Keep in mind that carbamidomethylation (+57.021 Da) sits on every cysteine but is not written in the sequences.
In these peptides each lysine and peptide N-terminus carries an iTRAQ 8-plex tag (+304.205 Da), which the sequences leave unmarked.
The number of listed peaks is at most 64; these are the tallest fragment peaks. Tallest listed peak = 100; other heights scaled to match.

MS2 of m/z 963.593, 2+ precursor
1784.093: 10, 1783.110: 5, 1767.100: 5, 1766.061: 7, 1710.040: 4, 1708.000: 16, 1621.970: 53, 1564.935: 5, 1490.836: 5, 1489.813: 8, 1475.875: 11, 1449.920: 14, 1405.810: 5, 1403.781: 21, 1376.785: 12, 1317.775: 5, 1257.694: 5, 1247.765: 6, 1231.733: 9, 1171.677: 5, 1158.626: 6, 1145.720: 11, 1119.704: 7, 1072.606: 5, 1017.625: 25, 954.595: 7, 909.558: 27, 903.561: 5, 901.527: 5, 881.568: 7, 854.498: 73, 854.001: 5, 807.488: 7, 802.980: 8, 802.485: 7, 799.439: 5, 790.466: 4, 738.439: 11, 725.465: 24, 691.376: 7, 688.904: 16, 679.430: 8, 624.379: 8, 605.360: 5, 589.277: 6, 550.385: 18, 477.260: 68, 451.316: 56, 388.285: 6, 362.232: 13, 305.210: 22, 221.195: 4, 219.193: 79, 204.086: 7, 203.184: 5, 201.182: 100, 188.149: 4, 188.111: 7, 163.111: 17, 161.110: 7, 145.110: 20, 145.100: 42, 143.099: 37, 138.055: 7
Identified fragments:
* 451.316 = y1+
* 550.385 = y2+
* 679.430 = y3+
* 807.488 = y4+
* 1017.625 = y6+
* 1449.920 = y7+
* 725.465 = y7++
* 1564.935 = y8+
* 362.232 = b1+
* 477.260 = b2+
* 909.558 = b3+
* 1119.704 = b5+
* 1247.765 = b6+
* 624.379 = b6++
* 1376.785 = b7+
* 688.904 = b7++
* 1475.875 = b8+
* 738.439 = b8++
* 790.466 = y4-NH3+
* 903.561 = y5-NH3+
* 881.568 = a3+
* 954.595 = p-H2O++
* 305.210 = cleaved tag
First choice: GDKPIQEVK - near certain
Formula: C65[13C]21H148N21[15N]3O24 | Calculated monoisotopic mass: 1925.1714 Da | Share of listed intensity explained: 37% | Cleavages seen: 7 of 8 | Protein match: Peptidyl-prolyl cis-trans isomerase (C7M84_000601, A0A3R7N980) | Stretches of unproven order: P4-I5

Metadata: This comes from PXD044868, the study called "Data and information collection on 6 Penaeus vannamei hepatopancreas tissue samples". Species sampled: Penaeus vannamei. Recorded for this sample: material: hepatopancreas; treatment: white spot syndrome virus infection; time: 12 h post infection. The protein sample was treated with trypsin for digestion. Spectra from Q Exactive HF.